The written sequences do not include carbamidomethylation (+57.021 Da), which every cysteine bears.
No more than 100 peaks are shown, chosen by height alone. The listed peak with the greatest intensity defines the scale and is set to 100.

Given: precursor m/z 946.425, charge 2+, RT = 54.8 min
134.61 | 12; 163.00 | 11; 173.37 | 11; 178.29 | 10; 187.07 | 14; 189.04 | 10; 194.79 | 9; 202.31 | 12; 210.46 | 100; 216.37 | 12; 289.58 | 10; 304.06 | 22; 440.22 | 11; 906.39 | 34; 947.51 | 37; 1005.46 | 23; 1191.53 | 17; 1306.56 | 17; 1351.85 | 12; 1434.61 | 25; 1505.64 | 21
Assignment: DAVTAGADWVNDQTGESR
Reliability: 0.90
Other contenders: none
Chemical formula: C77H118N24O32
Intensity explained: 38%
Cleavages seen: 7 of 17
From protein: Dihydropteroate synthase (TGME49_259550, A0A125YMN5)
Protein positions: 537-554
Taxon: Toxoplasma gondii
Order not shown by the fragments: D1-A2, V3-T4, G6-A7, N11-R18
Labelled peaks:
b(2)	187.07
b(5)-H2O	440.22
y(8)	906.39
y(9)	1005.46
y(10)	1191.53
y(11)	1306.56
y(13)	1434.61
y(14)	1505.64

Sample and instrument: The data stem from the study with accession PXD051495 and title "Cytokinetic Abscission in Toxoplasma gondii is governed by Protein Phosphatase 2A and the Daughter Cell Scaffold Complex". The sample material stems from Toxoplasma gondii. Enzymatic digestion was performed using trypsin. The instrument used was Q Exactive HF.